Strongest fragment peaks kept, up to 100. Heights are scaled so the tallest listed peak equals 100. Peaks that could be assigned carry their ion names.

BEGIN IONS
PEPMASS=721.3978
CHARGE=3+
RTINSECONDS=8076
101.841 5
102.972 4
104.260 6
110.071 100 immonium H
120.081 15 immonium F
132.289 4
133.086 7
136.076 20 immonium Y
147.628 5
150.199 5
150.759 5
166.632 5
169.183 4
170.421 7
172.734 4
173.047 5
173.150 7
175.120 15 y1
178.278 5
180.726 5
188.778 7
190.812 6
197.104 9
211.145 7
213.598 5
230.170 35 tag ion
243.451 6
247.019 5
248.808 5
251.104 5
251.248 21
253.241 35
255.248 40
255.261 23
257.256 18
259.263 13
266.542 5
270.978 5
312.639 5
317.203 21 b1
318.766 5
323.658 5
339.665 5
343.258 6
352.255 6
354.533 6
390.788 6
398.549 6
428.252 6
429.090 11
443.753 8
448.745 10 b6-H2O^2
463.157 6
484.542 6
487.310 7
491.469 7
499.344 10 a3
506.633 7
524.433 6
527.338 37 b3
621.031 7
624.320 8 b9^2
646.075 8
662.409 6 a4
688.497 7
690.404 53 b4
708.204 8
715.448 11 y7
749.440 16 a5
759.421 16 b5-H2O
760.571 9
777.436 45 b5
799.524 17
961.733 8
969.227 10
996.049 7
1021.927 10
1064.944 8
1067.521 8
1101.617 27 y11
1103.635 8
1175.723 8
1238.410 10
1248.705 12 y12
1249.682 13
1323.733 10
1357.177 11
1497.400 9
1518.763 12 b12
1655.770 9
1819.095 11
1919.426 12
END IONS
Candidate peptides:
* [TMT6plex]-SPIYSHFGETVAGLSVIR (confident)
Modifications: a TMT 6/10/11-plex tag on the N-terminus; Intensity explained: 43%; Precursor neutral mass: 2161.172 Da; Order not fixed by the main ion series: P2-I3, G8-E9, T10-V11, G13-I17

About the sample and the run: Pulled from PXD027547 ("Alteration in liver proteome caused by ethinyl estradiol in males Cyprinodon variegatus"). Sample from Cyprinodon variegatus. Experimental condition: run type: fraction series; material: liver; sex: male; TMT mix: 5 ethinyl estradiol 100 ng/L pools and 5 solvent control (DMSO) pools; time: 7 days exposure. Protein cleavage by trypsin. The instrument used was LTQ Orbitrap Elite.